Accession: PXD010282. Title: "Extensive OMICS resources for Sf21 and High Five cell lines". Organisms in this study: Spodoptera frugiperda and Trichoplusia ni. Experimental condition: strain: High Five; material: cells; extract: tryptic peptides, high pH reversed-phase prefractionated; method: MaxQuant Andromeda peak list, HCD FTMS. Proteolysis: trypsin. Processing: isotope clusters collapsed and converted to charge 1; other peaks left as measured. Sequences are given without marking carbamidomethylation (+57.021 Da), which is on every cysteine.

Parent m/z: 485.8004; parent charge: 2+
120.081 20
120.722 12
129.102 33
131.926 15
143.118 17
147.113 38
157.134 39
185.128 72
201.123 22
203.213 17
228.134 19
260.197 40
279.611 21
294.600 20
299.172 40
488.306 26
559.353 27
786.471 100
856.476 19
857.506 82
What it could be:
  LANLALDIK 0.99
Modified residues: none
Molecular formula: C44H79N11O13
Share of listed intensity explained: 72%
Bonds covered: 6 of 8
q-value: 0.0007
From protein: WD repeat-containing protein 43 (LOC113505087, A0A7E5WTB8)
Observed mass: 969.586 Da
Ions assigned: y1-H2O at 129.102; y1 at 147.113; a2 at 157.134; b2 at 185.128; int. NL at 228.134; y2 at 260.197; b3 at 299.172; y4 at 488.306; y7 at 786.471; y8 at 857.506